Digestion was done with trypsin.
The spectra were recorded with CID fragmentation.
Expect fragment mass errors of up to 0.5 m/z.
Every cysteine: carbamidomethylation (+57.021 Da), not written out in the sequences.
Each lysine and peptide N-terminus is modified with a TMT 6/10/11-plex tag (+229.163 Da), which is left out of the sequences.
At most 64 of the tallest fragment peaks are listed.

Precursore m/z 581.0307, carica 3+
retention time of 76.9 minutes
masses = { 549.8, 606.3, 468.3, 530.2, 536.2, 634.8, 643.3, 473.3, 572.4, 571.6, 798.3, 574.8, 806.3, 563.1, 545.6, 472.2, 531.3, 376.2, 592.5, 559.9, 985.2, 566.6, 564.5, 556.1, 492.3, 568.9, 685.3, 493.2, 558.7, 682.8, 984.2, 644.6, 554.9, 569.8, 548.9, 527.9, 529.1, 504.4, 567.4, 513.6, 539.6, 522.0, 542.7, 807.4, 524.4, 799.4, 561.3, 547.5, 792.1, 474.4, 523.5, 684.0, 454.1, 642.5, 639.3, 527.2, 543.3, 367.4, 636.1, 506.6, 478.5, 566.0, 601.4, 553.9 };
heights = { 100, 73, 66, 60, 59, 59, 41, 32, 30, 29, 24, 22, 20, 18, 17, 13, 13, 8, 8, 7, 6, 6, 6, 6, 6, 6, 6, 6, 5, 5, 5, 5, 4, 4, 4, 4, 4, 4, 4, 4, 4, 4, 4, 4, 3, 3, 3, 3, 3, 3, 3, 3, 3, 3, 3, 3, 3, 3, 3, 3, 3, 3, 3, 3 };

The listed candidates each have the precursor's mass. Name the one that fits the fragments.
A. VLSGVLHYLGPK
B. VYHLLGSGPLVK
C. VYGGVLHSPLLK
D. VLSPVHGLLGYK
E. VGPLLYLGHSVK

It's A: VLSGVLHYLGPK. Matched b and y ions by option: 13 for A, 4 for B, 7 for C, 5 for D and 2 for E.

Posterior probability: 99%
Fragment annotation: 549.8 [b8++], 606.3 [b9++], 468.3 [b7++], 530.2 [y3], 634.8 [b10++], 643.3 [y4], 473.3 [y2], 798.3 [b6], 806.3 [y5], 472.2 [y6++], 531.3 [y3 M+1], 376.2 [y1], 685.3 [b5], 807.4 [y5 M+1], 799.4 [b6 M+1], 474.4 [y2 M+1]